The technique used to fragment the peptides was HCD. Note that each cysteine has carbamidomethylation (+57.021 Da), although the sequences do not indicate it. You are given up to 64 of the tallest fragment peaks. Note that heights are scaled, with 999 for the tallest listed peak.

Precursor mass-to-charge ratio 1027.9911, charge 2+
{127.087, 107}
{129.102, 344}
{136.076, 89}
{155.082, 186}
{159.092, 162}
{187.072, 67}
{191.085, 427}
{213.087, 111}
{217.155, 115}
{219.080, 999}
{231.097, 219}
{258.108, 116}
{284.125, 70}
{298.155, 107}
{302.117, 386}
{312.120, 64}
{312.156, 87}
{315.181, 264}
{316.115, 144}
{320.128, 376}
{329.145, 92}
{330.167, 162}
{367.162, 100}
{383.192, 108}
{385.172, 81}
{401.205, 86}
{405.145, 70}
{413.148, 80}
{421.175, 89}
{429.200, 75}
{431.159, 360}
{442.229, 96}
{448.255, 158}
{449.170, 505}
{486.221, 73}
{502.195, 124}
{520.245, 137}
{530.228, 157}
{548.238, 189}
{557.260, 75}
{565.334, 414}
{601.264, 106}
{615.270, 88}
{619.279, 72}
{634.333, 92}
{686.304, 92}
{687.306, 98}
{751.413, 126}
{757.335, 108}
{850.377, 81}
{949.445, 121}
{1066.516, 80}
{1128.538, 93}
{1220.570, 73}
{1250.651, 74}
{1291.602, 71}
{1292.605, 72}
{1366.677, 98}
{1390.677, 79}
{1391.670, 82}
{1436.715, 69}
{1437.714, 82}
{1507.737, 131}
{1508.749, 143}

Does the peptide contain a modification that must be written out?
Affirmative: oxidation on M1.

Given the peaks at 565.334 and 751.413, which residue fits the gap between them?
Observed difference: 186.079. Matching residue: tryptophan (W). Residue mass: 186.079.

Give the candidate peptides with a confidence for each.
* M[Oxidation]ATEVAADALGEEWKGYVV, probability 99%

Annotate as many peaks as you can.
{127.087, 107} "?"
{129.102, 344} "?"
{136.076, 89} "immonium Y"
{155.082, 186} "b2-CH4SO"
{159.092, 162} "immonium W"
{187.072, 67} "internal AD"
{191.085, 427} "a2"
{213.087, 111} "internal TE-H2O"
{217.155, 115} "y2"
{219.080, 999} "b2"
{231.097, 219} "internal TE"
{258.108, 116} "internal AAD"
{284.125, 70} "?"
{298.155, 107} "?"
{302.117, 386} "b3-H2O"
{312.120, 64} "?"
{312.156, 87} "internal TEV-H2O"
{315.181, 264} "internal WK"
{316.115, 144} "internal GEE"
{320.128, 376} "b3"
{329.145, 92} "internal AADA"
{330.167, 162} "internal TEV"
{367.162, 100} "?"
{383.192, 108} "?"
{385.172, 81} "b4-CH4SO"
{401.205, 86} "internal ATEV"
{405.145, 70} "?"
{413.148, 80} "?"
{421.175, 89} "a4"
{429.200, 75} "internal LGEE"
{431.159, 360} "b4-H2O"
{442.229, 96} "?"
{448.255, 158} "internal KGYV"
{449.170, 505} "b4"
{486.221, 73} "?"
{502.195, 124} "internal GEEW"
{520.245, 137} "a5"
{530.228, 157} "b5-H2O"
{548.238, 189} "b5"
{557.260, 75} "?"
{565.334, 414} "y5"
{601.264, 106} "b6-H2O"
{615.270, 88} "?"
{619.279, 72} "b6"
{634.333, 92} "?"
{686.304, 92} "?"
{687.306, 98} "?"
{751.413, 126} "y6"
{757.335, 108} "?"
{850.377, 81} "?"
{949.445, 121} "?"
{1066.516, 80} "y9"
{1128.538, 93} "?"
{1220.570, 73} "?"
{1250.651, 74} "y11"
{1291.602, 71} "?"
{1292.605, 72} "?"
{1366.677, 98} "?"
{1390.677, 79} "?"
{1391.670, 82} "?"
{1436.715, 69} "y13"
{1437.714, 82} "y13 M+1"
{1507.737, 131} "y14"
{1508.749, 143} "y14 M+1"